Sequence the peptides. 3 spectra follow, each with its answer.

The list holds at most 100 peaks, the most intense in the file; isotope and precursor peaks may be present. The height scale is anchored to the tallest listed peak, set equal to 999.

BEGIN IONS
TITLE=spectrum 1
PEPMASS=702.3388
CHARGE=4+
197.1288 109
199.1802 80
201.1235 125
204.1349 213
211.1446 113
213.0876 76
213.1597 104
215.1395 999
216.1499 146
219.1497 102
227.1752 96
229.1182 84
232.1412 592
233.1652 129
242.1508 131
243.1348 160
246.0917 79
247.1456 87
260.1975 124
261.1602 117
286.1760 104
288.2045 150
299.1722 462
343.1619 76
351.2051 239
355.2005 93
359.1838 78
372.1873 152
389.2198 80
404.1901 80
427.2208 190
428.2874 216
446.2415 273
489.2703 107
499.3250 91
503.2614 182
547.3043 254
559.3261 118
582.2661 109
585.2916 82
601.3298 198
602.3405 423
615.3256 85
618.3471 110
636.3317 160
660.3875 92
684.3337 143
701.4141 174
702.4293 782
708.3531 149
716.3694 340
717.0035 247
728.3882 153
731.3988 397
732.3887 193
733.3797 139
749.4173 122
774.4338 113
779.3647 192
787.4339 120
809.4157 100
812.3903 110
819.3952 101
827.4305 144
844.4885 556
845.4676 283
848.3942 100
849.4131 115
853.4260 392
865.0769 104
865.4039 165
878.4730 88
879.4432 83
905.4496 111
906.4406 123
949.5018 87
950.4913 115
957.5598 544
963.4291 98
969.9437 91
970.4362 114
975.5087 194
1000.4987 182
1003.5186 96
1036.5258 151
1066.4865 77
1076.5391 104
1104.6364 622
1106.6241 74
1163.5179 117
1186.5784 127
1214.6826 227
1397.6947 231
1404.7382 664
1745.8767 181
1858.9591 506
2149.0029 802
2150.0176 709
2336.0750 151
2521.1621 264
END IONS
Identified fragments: 232.14 = y2, 404.19 = y4, 503.26 = y5, 716.37 = y7, 853.43 = y8, 427.22 = y8++, 1000.50 = y9, 1186.58 = y10, 969.94 = y16++, 2149.00 = y18, 717.00 = y18+++, 2521.16 = y22, 215.14 = b2, 286.18 = b3, 1066.49 = y18-NH3++, 197.13 = b2-H2O, 355.20 = b4-H2O, 2150.02 = y18 isotope
Proposed peptide: TLASVGEPINHEAWDWFHNVVGDGR
Estimated confidence: high
Alternative assignments: none close
Precursor mass error: +0.1 ppm
Matched intensity: 28%
Backbone bonds with an ion: 11 of 24

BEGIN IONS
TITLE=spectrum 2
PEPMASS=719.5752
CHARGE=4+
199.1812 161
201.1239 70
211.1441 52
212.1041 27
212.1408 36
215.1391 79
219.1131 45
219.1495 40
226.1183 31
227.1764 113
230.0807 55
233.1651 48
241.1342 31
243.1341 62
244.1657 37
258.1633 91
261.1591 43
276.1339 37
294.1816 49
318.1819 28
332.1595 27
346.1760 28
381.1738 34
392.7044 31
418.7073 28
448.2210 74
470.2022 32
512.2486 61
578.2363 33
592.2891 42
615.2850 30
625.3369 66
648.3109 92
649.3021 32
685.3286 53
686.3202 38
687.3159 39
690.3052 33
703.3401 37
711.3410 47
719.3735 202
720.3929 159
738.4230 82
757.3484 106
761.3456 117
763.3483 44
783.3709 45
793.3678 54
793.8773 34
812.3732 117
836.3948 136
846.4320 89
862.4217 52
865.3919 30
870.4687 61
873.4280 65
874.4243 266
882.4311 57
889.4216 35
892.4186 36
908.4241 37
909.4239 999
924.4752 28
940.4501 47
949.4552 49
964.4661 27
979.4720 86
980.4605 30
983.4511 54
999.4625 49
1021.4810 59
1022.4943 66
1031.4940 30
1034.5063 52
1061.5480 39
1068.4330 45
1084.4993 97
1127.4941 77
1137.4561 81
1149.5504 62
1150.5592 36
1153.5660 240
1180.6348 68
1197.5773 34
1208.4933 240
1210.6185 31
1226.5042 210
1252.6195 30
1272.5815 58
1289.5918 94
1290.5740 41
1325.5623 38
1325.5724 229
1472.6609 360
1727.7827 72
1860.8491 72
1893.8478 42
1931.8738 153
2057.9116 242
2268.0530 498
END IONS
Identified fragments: 592.29 = y5, 812.37 = y7, 909.42 = y8, 1127.49 = y10, 1290.57 = y11, 470.20 = b8++, 1068.43 = b9, 578.24 = b10++, 1226.50 = b11, 1325.57 = b12, 1472.66 = b13, 793.37 = b14++, 1137.46 = b10-H2O, 1208.49 = b11-H2O, 318.18 = AVF internal
Proposed peptide: HSHEGDYLESAVFIYSMPGYSC[+57.0215]GIR
Estimated confidence: high
Alternative assignments: none close
Precursor mass error: -0.9 ppm
Matched intensity: 30%
Backbone bonds with an ion: 11 of 24

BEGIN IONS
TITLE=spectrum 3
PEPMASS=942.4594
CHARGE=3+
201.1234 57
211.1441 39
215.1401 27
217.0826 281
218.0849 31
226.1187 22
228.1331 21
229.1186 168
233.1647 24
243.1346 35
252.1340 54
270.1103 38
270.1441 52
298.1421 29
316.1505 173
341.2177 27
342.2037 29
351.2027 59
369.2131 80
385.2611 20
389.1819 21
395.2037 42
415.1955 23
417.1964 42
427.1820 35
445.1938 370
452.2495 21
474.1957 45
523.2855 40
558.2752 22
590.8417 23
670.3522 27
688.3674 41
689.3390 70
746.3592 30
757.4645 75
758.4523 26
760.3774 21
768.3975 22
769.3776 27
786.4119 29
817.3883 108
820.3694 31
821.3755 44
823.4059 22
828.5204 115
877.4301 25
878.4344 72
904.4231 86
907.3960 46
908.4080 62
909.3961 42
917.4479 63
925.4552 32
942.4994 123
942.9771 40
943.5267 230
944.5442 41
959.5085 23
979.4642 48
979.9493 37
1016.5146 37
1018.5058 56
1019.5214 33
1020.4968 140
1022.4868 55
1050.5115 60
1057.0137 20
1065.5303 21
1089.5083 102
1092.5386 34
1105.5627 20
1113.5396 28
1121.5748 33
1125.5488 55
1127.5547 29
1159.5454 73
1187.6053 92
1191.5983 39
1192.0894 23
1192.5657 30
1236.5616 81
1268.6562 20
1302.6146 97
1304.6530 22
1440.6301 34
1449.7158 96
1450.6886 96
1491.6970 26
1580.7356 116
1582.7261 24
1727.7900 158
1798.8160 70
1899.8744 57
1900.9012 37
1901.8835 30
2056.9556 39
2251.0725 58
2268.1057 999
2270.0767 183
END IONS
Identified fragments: 757.46 = y6, 828.52 = y7, 1187.61 = y10, 1302.61 = y11, 1449.72 = y12, 1580.74 = y13, 1727.79 = y14, 1798.82 = y15, 1899.87 = y16, 1050.51 = y18++, 2268.11 = y20, 217.08 = b2, 316.15 = b3, 445.19 = b4, 558.28 = b5, 2251.07 = y20-NH3, 1125.55 = y20-H2O++, 298.14 = b3-H2O, 427.18 = b4-H2O, 417.20 = a4, 201.12 = TV internal, 211.14 = IP internal, 215.14 = EI-CO internal, 229.12 = EV internal, 243.13 = EI internal, 252.13 = PAT-H2O internal, 270.14 = PAT internal, 342.20 = VEI internal, 369.21 = PATV internal, 218.08 = b2 isotope
Proposed peptide: SEVEIPATVTAFMFDEDDAPRFPLK
Estimated confidence: very high
Alternative assignments: none close
Precursor mass error: -2.3 ppm
Matched intensity: 52%
Backbone bonds with an ion: 14 of 24

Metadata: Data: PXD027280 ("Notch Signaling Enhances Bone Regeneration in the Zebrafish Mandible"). The sample comes from Danio rerio. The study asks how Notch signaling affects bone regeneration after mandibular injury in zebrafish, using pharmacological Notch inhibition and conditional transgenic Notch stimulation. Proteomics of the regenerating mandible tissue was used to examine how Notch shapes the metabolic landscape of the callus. Proteins were cut into peptides with trypsin. The data come from Q Exactive HF. Multiply charged fragments may be listed at their singly charged m/z, since the data were charge-deconvoluted.